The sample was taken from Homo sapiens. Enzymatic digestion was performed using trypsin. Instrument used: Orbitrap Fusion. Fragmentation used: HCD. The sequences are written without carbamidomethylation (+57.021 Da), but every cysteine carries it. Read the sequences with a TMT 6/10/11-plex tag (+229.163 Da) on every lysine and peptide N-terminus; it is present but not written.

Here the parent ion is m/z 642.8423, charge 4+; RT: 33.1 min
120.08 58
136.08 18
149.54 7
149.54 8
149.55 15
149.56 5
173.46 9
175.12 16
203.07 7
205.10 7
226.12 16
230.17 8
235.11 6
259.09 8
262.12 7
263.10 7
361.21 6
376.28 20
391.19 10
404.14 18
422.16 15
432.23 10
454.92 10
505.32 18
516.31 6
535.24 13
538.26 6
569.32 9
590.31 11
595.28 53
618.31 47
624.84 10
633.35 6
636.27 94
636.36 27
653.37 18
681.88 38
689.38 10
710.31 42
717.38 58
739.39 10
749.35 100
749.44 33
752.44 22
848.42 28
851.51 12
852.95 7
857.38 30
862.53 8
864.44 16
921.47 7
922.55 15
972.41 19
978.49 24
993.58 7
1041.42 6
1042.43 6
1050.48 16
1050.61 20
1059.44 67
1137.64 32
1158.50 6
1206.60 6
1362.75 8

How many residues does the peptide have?
22 residues.

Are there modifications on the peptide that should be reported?
No, nothing to report.

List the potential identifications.
1. DSWVFGGIDPQSGAAVVHEIVR 0.99

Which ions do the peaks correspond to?
120.08 [immonium F], 717.38 [b_4], 618.31 [b_3], 681.88 [y_13++], 1137.64 [y_11], 978.49 [b_7], 752.44 [y_6], 1050.61 [y_10], 653.37 [y_5], 175.12 [y_1], 226.12 [internal PQ], 864.44 [b_5], 922.55 [y_8], 851.51 [y_7], 590.31 [a_3], 624.84 [y_12-NH3++], 689.38 [a_4], 454.92 [y_13+++], 432.23 [b_2], 739.39 [y_14++], 569.32 [y_11++], 1362.75 [y_13], 230.17 [intact tag], 993.58 [y_9], 852.95 [y_17++], 262.12 [internal FGG], 921.47 [b_6], 205.10 [internal FG], 1206.60 [b_9], 516.31 [y_4], 633.35 [y_12++]

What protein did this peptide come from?
Glutamate carboxypeptidase 2 (FOLH1, Q04609), residues 379 to 400.